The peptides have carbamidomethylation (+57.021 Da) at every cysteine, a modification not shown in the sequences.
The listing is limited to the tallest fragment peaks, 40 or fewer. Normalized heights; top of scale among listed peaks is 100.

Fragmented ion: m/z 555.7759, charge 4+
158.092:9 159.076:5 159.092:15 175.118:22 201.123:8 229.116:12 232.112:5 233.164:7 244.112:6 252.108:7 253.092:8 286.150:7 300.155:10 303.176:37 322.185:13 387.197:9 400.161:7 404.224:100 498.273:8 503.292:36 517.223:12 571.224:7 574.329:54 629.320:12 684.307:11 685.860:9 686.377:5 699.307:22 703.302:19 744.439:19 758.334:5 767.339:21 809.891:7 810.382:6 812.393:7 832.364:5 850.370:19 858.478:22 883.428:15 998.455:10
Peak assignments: y1 +R = 175.118, y3 +GA = 303.176, y4 +T = 404.224, y5 +V = 503.292, y6 +A = 574.329, y8 +GI = 744.439, y9 +N = 858.478, y10²⁺ +H = 498.273, y12²⁺ +FD = 629.320, y13²⁺ +L = 685.860, b5 = 517.223, b6 +W = 703.302, b7 +F = 850.370, b13²⁺ = 767.339, y1-NH3 = 158.092, y3-NH3 = 286.150, y4-NH3 = 387.197, b7-H2O = 832.364, b13-H2O²⁺ = 758.334, internal-TG = 159.076, internal-VT = 201.123, internal-HN = 252.108, internal-DH = 253.092, internal-FDH = 400.161, imm W = 159.092
Plausible peptides:
1. N[+0.9840]SKGEWFLFDHNGIAVTGAR | 0.95
PTMs: deamidation on N1
Calculated monoisotopic mass: 2219.0760 Da
Error: -0.7 ppm
Bond coverage: 13 of 19
Precursor neutral mass: 2219.074 Da
Order taken from the database: N1-E5, F9-D10, G18-A19

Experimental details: The sample was obtained from Streptococcus mutans serotype C. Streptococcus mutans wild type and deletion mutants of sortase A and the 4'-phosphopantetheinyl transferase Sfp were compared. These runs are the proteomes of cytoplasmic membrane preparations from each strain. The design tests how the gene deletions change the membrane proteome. Proteins were subjected to digestion with trypsin. The peptides were measured on Q Exactive HF.